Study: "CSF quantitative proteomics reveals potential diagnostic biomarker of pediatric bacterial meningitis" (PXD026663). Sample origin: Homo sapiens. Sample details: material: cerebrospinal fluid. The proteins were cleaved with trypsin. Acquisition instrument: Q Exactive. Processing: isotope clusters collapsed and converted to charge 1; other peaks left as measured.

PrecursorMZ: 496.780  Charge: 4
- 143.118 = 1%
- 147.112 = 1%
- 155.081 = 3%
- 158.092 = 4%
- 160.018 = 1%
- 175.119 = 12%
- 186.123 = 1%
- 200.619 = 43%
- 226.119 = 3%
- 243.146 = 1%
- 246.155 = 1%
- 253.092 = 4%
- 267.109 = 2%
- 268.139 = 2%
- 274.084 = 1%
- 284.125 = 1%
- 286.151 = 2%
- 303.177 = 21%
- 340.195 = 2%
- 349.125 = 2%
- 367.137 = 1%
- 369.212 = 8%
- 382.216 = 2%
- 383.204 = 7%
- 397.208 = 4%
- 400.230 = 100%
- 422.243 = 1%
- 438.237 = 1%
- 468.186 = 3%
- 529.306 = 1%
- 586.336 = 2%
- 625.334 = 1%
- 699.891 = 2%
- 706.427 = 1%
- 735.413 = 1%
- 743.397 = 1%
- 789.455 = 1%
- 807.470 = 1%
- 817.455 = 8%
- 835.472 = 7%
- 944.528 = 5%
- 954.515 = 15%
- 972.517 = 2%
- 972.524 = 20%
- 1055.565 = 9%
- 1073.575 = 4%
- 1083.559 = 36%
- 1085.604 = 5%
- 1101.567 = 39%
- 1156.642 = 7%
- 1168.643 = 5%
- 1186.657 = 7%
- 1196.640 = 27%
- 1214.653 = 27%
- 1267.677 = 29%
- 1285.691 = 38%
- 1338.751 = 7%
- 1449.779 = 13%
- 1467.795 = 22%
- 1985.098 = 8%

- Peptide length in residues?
  Length: 18 residues.

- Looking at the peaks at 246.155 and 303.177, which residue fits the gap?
  That is a gap of 57.022, so it matches glycine (G) (residue mass 57.021).

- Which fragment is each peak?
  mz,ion
155.081,int. PG
158.092,y1-NH3
175.119,y1
200.619,y4++
226.119,int. PGA
246.155,y2
267.109,int. HE
286.151,y3-NH3
303.177,y3
383.204,y4-NH3
400.230,y4
586.336,y6
699.891,b12++
706.427,int. PPRELL
807.470,a7
817.455,b7-H2O
835.472,b7
944.528,a8
954.515,b8-H2O
972.524,b8
1073.575,a9
1083.559,b9-H2O
1101.567,b9
1186.657,a10
1196.640,b10-H2O
1214.653,b10
1267.677,b11-H2O
1285.691,b11
1467.795,b13-H2O

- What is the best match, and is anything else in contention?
  1) EPPRELLHELALSVPGAR (confident, 99%)

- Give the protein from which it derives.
  V-set and transmembrane domain-containing protein 2B (VSTM2B, A6NLU5), residues 70 to 87.

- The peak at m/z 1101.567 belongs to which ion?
  For m/z 1101.567, the assignment is b9: the first 9 residues (EPPRELLHE), charge 1+.

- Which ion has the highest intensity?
  The peak at m/z 400.230 comes from y4, that is, the last 4 residues (PGAR), charge 1+.

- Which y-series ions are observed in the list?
  y1, y2, y3, y4 and y6.